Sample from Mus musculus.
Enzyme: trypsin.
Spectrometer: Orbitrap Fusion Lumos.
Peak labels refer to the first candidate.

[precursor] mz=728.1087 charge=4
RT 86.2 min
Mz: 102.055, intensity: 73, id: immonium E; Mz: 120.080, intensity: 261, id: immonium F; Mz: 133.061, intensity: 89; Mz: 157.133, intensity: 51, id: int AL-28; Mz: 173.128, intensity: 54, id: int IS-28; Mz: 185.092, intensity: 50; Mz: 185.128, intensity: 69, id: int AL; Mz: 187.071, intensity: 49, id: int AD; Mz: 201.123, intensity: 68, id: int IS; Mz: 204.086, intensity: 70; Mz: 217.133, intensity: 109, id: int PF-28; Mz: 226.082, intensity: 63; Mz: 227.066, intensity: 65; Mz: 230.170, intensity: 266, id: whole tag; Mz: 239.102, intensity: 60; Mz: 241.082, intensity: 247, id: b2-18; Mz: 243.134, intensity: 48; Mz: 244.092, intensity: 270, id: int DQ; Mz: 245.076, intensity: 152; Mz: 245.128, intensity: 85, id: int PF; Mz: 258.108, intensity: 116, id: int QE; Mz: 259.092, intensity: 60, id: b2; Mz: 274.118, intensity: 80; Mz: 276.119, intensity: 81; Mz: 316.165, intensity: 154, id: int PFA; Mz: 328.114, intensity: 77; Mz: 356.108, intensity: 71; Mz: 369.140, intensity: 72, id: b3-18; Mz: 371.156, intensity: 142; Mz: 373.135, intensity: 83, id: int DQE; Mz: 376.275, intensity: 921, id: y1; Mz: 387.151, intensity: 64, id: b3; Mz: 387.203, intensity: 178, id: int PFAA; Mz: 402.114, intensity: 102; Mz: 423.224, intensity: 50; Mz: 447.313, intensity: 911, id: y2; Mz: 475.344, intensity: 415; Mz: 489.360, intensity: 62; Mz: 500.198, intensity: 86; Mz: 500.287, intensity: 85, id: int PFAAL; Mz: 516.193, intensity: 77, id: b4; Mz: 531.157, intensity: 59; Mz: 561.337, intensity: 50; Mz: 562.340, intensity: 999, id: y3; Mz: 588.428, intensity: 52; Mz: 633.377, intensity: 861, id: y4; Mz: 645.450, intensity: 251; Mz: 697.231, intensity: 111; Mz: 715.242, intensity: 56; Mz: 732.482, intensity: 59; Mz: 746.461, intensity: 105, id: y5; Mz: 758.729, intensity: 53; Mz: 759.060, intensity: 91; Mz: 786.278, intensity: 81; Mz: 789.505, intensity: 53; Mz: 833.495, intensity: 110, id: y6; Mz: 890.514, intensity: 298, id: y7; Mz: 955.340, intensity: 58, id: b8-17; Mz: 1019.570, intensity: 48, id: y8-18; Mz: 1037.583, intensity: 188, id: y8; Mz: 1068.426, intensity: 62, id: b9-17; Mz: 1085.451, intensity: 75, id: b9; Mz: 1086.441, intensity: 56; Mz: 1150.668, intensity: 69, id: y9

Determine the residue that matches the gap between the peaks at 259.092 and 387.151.
The gap equals 128.059 and corresponds to glutamine (Q), which has a residue mass of 128.059.

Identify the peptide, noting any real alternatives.
1. [Acetyl]-TDQENNNNISSNPFAALFGSLADAK[TMT6plex] - very strong, 99%

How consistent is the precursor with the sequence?
The m/z should be 728.1083 in theory, so the error is +0.5 ppm.

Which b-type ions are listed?
b2, b3, b4 and b9.

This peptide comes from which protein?
Ubiquitin conjugation factor E4 A (Ube4a, E9Q735), residues 2 to 26.

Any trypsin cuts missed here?
Missed sites: 0.